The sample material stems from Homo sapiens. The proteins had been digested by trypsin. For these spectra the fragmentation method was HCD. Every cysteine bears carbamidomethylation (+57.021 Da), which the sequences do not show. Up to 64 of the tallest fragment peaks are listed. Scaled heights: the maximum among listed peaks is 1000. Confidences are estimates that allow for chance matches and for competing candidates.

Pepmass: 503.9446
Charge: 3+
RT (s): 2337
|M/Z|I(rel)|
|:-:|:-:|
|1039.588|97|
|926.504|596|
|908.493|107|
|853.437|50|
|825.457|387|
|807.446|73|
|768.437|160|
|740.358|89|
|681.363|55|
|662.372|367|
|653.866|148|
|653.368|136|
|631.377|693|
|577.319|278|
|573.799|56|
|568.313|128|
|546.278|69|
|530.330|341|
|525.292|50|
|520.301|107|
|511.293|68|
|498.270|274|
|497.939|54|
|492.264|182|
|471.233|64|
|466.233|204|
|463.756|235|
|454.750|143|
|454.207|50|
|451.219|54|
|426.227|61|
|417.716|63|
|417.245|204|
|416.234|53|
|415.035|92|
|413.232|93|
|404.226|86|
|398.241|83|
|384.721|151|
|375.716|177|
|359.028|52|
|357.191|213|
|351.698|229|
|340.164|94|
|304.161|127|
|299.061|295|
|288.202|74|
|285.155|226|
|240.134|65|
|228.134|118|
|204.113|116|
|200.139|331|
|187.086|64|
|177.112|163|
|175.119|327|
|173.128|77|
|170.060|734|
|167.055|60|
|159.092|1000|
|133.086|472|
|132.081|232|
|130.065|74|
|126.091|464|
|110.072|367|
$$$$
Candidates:
- WK[Acetyl]NITGHTLLER, 0.80
- [Acetyl]-WKNITGHTLLER, 0.15
Too few site-determining ions to place the modification firmly.
Protein match: Malonate--CoA ligase ACSF3, mitochondrial (ACSF3, Q4G176) | Protein's organism: Homo sapiens | Neutral mass: 1508.812 Da
Marked peaks (best match): 175.119 (y1); 304.161 (y2); 417.245 (y3); 530.330 (y4); 631.377 (y5); 768.437 (y6); 384.721 (y6²⁺); 825.457 (y7); 413.232 (y7²⁺); 926.504 (y8); 463.756 (y8²⁺); 1039.588 (y9); 520.301 (y9²⁺); 577.319 (y10²⁺); 662.372 (y11²⁺); 357.191 (b2); 471.233 (b3); 375.716 (y6-H2O²⁺); 807.446 (y7-H2O); 404.226 (y7-H2O²⁺); 908.493 (y8-H2O); 454.750 (y8-H2O²⁺); 511.293 (y9-H2O²⁺); 568.313 (y10-H2O²⁺); 653.368 (y11-H2O²⁺); 340.164 (b2-NH3); 454.207 (b3-NH3); 497.939 (p-H2O³⁺); 498.270 (p-NH3³⁺); 200.139 (int NI-CO); 228.134 (int NI); 285.155 (int K[Acetyl]N); 398.241 (int K[Acetyl]NI); 110.072 (imm H); 126.091 (imm K(ac)-NH3); 159.092 (imm W); 653.866 (y11-H2O²⁺ iso1)